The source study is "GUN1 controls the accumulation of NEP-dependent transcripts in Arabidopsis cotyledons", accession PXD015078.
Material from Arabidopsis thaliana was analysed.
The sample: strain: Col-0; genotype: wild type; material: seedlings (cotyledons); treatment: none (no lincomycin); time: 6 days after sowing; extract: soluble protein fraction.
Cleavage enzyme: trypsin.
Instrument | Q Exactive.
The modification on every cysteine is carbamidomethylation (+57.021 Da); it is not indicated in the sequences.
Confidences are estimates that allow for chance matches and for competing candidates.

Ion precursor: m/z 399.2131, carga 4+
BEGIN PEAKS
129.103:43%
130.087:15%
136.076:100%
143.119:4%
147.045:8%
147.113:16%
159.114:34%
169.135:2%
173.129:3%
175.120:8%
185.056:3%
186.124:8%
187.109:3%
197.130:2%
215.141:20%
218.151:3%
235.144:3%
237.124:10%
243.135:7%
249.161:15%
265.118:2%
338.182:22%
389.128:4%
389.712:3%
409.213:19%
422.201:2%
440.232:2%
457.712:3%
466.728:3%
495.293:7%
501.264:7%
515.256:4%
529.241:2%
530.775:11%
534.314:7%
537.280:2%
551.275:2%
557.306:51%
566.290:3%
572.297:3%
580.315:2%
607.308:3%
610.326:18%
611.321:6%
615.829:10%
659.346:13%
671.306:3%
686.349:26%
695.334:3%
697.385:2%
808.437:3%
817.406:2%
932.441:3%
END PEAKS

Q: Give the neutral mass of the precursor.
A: M = (m/z − 1.00728) × 4 = 1592.823 Da.

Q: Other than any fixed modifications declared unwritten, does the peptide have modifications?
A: No.

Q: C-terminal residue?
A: Lysine, symbol K.

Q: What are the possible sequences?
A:
- YLSGLKDERENAAK (99%)

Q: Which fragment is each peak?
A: 129.103: y1-18; 130.087: y1-17; 136.076: Y immonium; 147.113: y1; 218.151: y2; 249.161: a2; 409.213: y7^2; 466.728: y8^2; 529.241: int(EREN); 530.775: y9^2; 607.308: y11-17^2; 615.829: y11^2; 659.346: y12^2; 932.441: y8

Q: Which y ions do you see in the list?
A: y1, y2, y7, y8, y9, y11 and y12.

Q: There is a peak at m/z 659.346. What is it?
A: The signal at m/z 659.346 corresponds to y12^2, namely the last 12 residues (SGLKDERENAAK), charge 2+.

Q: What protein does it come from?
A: 6-phosphogluconate dehydrogenase, decarboxylating 1, chloroplastic (PGD1, Q9SH69), residues 294 to 307 (other genes whose proteins hold it: 5).

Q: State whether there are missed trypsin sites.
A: No cut occurred after K6 and R9, so the count is 2.